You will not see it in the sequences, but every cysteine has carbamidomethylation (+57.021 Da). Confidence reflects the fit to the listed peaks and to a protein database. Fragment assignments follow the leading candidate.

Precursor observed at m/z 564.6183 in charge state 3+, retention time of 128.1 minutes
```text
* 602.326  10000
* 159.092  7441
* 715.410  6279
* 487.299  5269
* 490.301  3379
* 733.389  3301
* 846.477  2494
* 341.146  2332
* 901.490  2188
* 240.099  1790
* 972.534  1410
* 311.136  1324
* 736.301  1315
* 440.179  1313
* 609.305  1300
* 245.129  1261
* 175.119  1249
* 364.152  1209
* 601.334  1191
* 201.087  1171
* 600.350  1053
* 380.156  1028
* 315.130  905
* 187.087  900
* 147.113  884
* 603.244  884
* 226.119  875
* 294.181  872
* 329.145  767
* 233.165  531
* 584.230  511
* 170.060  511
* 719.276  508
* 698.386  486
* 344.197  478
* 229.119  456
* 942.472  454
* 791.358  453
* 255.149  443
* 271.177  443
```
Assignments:
175.12	y1 +R
487.30	y4 +AQL
602.33	y5 +D
715.41	y6 +L
901.49	y7 +W
972.53	y8 +A
329.15	b3 +EQA
791.36	b7
271.18	y2-NH3
698.39	y6-NH3
240.10	b2-H2O
311.14	b3-H2O
440.18	b4-H2O
603.24	b5-H2O
201.09	AE internal
229.12	LD internal
315.13	DAQ internal
364.15	AEY internal
159.09	immonium W
Suggested sequence: EQAEYVAWLDAQLR
Chance of being right: 0.99
Bond coverage: 7 of 13
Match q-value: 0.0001
Observed mass: 1690.833 Da
Further peaks fit a co-eluting peptide: ENPQDPASFVWEFK, 3+, precursor 565.27. Ions: y1 147.11, y2 294.18, b3 341.15, b5 584.23, y4 609.31, y7 942.47

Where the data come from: The sample: organism: Bdellovibrio bacteriovorus; material: cells; extract: whole cell extract; method: Q Exactive, HCD, 120 min gradient. Protease for the digest: trypsin. Fragmentation technique: HCD.